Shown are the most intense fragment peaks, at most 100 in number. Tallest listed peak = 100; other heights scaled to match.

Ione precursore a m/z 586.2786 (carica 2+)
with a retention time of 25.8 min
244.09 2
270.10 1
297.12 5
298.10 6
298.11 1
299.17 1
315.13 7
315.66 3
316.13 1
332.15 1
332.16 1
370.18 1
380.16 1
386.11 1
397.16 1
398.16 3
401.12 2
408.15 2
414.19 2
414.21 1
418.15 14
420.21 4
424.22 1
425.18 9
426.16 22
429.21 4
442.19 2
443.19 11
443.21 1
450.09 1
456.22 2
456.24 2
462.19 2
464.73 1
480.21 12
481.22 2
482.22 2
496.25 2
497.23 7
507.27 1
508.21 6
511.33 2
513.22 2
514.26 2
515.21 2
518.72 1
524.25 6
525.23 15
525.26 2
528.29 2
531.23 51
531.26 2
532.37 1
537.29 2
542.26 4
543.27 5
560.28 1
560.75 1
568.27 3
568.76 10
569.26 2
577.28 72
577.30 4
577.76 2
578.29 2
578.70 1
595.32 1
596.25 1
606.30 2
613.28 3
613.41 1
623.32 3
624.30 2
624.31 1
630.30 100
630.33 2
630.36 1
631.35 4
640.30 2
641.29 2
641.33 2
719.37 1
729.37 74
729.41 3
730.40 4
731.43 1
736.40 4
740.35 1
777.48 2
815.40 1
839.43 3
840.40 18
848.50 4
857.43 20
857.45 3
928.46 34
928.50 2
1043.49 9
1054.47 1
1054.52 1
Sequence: QDAQVVLY(+79.97)R
Confidence: secure
Bond coverage: 7 of 8
Protein match: DNA-dependent protein kinase catalytic subunit (PRKDC, P78527)
Protein positions: 2765-2773
Neutral mass: 1170.543 Da
Order not fixed by the main ion series: Y8-R9
Fragment ions: 244.09 b2; 297.12 b3-H2O; 298.10 b3-NH3; 299.17 internal-AQV; 315.13 b3; 315.66 y4++; 401.12 y2-NH3; 418.15 y2; 425.18 b4-H2O; 426.16 b4-NH3; 429.21 y6++; 443.19 b4; 456.22 y7-NH3++; 464.73 y7++; 513.22 y3-H2O; 514.26 a5; 524.25 b5-H2O; 525.23 b5-NH3; 531.23 y3; 537.29 parent-H3PO4++; 542.26 b5; 577.28 parent-H2O++; 577.76 parent-NH3++; 613.28 y4-NH3; 623.32 b6-H2O; 624.30 b6-NH3; 630.30 y4; 641.33 b6; 729.37 y5; 736.40 b7-H2O; 840.40 y6-NH3; 857.43 y6; 928.46 y7; 1043.49 y8

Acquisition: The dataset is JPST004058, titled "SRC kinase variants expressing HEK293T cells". This one is from Homo sapiens. Sample conditions: strain: HEK293T; material: cell lysate; extract: TiO2 phosphopeptide enrichment. Enzymatic digestion was performed using trypsin.